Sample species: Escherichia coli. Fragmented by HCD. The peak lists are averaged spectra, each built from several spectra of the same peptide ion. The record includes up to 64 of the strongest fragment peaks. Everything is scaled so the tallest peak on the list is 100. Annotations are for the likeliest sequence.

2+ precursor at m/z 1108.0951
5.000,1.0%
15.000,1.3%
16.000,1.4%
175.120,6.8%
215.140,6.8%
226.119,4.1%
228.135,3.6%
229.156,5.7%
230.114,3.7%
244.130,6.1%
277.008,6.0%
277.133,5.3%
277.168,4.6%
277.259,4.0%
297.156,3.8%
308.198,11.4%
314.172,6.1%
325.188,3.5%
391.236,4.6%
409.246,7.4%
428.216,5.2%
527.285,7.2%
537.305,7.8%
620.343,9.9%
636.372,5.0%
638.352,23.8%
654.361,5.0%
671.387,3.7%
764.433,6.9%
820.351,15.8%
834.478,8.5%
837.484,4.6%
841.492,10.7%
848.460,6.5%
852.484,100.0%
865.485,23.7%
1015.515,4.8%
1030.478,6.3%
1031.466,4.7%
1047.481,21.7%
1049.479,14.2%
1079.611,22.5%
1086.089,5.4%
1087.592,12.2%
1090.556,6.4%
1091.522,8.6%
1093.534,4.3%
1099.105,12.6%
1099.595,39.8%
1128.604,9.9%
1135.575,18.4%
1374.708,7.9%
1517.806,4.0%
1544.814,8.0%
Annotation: y1 +R 175.120, y6 671.387, y8 +GL 841.492, y11 +GTE 1128.604, y14 +IFE 1517.806, b10 1087.592, b13 +GTE 1374.708, b15 +GL 1544.814, y6-NH3 654.361, y10-H2O(2+) 527.285, p-H2O(2+) 1099.105, p-NH3(2+) 1099.595, internal VAG 228.135, internal PAQ 297.156
Proposed sequence: RVAGQSVIFEGTEGLPAQISR 90%
Molecular formula: C96H159N29O31 | Monoisotopic mass: 2214.1757 Da | Intensity explained: 24% | Bonds covered: 5 of 20 | Taxon: Escherichia coli